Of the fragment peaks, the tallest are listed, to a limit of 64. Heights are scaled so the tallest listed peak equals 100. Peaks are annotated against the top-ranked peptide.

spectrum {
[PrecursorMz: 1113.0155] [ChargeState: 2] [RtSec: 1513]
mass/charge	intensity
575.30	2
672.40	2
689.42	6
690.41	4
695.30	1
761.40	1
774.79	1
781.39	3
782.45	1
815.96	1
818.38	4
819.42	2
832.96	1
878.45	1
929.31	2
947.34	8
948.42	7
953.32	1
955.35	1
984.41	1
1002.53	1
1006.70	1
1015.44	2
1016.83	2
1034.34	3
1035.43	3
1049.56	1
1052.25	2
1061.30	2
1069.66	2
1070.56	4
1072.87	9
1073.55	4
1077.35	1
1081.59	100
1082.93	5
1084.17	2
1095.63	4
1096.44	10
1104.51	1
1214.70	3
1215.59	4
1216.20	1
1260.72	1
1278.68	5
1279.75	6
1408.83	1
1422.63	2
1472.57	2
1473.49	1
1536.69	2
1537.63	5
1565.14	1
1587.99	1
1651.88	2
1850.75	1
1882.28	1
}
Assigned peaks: y9 = 1278.68 | b5 = 818.38 | b6 +E = 947.34 | b5 isotope = 819.42
Suggested sequence: (tmt)-SEENEEPM(ox)ETDQNAK(tmt)
Match probability: 90%
PTMs: a TMT 6/10/11-plex tag on the N-terminus, oxidation on M8 and a TMT 6/10/11-plex tag on K15; Intensity explained: 7%; Bond coverage: 2 of 14; Protein: Heat shock 70 kDa protein 4 (HSPA4, P34932); Order not fixed by the main ion series: S1-E5, P7-K15

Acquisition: organism=Homo sapiens. Proteins were proteolysed with trypsin. How were the spectra acquired? On Orbitrap Fusion Lumos, using CID. Fragment tolerance: 0.5 m/z.